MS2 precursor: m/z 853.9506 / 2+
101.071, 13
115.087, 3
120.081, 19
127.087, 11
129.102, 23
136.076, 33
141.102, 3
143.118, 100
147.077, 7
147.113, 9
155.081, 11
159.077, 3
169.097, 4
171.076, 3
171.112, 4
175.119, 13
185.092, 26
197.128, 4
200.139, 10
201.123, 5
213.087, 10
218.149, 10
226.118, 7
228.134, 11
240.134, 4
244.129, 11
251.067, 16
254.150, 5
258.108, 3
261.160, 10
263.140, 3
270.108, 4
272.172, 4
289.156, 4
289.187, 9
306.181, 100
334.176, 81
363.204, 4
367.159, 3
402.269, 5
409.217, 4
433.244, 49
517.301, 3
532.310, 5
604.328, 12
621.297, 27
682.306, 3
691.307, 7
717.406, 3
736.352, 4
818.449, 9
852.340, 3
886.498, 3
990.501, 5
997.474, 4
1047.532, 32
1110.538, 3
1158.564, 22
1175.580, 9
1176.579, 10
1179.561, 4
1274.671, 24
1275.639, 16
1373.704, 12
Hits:
1. [Carbamidomethyl]-IYVVQGGDTLSDIAAK (prob. 90%)
Precursor error: -1.2 ppm
Protein's organism: Chlorella vulgaris
Peak annotations: 147.113 (y1) | 218.149 (y2) | 289.187 (y3) | 402.269 (y4) | 517.301 (y5) | 604.328 (y6) | 818.449 (y8) | 1047.532 (y11) | 1175.580 (y12) | 1274.671 (y13) | 1373.704 (y14) | 171.112 (b1) | 334.176 (b2) | 433.244 (b3) | 532.310 (b4) | 717.406 (b6) | 990.501 (b9) | 129.102 (y1-H2O) | 200.139 (y2-H2O) | 201.123 (y2-NH3) | 1158.564 (y12-NH3) | 143.118 (a1) | 306.181 (a2) | 228.134 (internal VQ) | 263.140 (internal YV) | 101.071 (imm. Q) | 136.076 (imm. Y) | 1176.579 (y12 isotope)

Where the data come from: Sample from Chlorella vulgaris. The study compares protein extraction from the green alga Chlorella vulgaris by classical microwave treatment and by a self-developed spark discharge (plasma), and looks at protein modifications to judge which method is gentler. Proteins were recovered from the supernatant and the pellet, processed either directly after treatment or after 2 h incubation on ice. Sample conditions: material: whole cells; treatment: spark discharge; extract: pellet; time: directly processed. The digest was prepared with trypsin. The peptide ions were fragmented by HCD; the mass spectrometer was Q Exactive.